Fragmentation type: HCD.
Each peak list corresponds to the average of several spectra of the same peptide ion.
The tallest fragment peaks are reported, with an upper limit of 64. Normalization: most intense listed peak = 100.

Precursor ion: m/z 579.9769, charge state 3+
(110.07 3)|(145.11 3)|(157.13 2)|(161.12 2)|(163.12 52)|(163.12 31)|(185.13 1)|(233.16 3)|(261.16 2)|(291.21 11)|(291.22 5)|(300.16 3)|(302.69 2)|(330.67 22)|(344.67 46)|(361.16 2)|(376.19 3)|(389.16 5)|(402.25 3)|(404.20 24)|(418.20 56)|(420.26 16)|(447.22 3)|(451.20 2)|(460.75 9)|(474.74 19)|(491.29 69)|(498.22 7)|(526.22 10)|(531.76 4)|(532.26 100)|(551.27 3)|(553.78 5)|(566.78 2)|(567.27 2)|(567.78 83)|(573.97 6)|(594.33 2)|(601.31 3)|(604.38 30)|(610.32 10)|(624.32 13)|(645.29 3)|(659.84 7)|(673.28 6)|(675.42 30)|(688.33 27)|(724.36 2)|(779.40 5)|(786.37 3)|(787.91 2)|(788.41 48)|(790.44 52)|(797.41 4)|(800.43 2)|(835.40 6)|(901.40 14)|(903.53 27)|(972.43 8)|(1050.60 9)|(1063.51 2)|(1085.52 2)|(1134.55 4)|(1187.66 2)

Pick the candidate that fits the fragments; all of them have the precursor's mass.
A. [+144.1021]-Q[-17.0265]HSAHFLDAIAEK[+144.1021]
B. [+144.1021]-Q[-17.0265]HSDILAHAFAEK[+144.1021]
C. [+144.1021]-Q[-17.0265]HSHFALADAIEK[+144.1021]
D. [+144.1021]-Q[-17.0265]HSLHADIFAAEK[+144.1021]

A; [+144.1021]-Q[-17.0265]HSAHFLDAIAEK[+144.1021]. Matches among the b and y ions: 24 for A, 6 for B, 13 for C and 6 for D.

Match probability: 0.99
Ion assignments:
immonium H 110.07
cleaved tag 145.11
int(AI-CO) 157.13
int(AI) 185.13
int(FL-CO) 233.16
int(FL) 261.16
y1 291.21
int(LDA) 300.16
y4(2+) 302.69
b5(2+) 344.67
int(FLD) 376.19
y2-H2O 402.25
b6(2+) 418.20
y2 420.26
int(FLDA) 447.22
b7(2+) 474.74
y3 491.29
b8(2+) 532.26
b4 551.27
b9(2+) 567.78
precursor-H2O(3+) 573.97
y9(2+) 594.33
y4 604.38
b10(2+) 624.32
b11(2+) 659.84
y5 675.42
b5 688.33
b12(2+) 724.36
y6 790.44
b6 835.40
y7 903.53
y8 1050.60
b8 1063.51
b9 1134.55
y9 1187.66